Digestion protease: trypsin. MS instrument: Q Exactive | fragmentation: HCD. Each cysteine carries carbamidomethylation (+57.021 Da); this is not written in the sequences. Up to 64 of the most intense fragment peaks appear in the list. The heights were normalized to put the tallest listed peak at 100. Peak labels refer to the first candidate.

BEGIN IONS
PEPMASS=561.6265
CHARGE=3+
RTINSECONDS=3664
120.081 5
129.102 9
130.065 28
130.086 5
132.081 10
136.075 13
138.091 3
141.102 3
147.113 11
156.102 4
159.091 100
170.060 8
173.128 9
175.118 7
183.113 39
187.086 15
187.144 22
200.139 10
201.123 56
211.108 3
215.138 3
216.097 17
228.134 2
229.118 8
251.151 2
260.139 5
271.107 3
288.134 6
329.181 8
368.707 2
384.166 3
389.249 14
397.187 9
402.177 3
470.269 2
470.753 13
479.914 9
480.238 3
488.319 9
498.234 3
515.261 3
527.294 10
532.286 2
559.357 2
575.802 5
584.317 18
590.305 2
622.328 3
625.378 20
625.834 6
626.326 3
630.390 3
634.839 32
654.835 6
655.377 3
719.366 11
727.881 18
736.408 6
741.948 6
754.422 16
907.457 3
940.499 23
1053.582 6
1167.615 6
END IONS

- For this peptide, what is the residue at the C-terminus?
  K = lysine.

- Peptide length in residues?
  Length: 12 residues.

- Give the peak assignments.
  y(1) at 147.113, y(2) at 389.249, y(3) at 488.319, y(4) at 625.378, y(5) at 754.422, y(6) at 940.499, y(6)(2+) at 470.753, y(7) at 1053.582, y(7)(2+) at 527.294, y(8) at 1167.615, y(8)(2+) at 584.317, y(9)(2+) at 634.839, y(10)(2+) at 727.881, b(2) at 229.118, y(1)-18 at 129.102, y(1)-17 at 130.086, y(5)-18 at 736.408, y(5)-18(2+) at 368.707, y(8)-17(2+) at 575.802, y(9)-18(2+) at 625.834, y(9)-17(2+) at 626.326, y(10)-17(2+) at 719.366, b(2)-18 at 211.108, b(3)-18 at 397.187, b(4)-18 at 498.234, a(2) at 201.123, int(NL-28) at 200.139, int(TN) at 216.097, int(NL) at 228.134, int(WT-28) at 260.139, int(WT) at 288.134, int(TNL) at 329.181, int(WTN-18) at 384.166, int(WTN) at 402.177, int(WTNL) at 515.261, immonium W at 159.091

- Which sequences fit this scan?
  EVWTNLWEHVK(gg)K
Match confidence: 99%

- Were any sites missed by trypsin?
  None were missed.

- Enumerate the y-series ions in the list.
  y1, y2, y3, y4, y5, y6, y7, y8, y9 and y10.

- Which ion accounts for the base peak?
  The ion observed at m/z 159.091 is immonium W. It represents the immonium ion of tryptophan.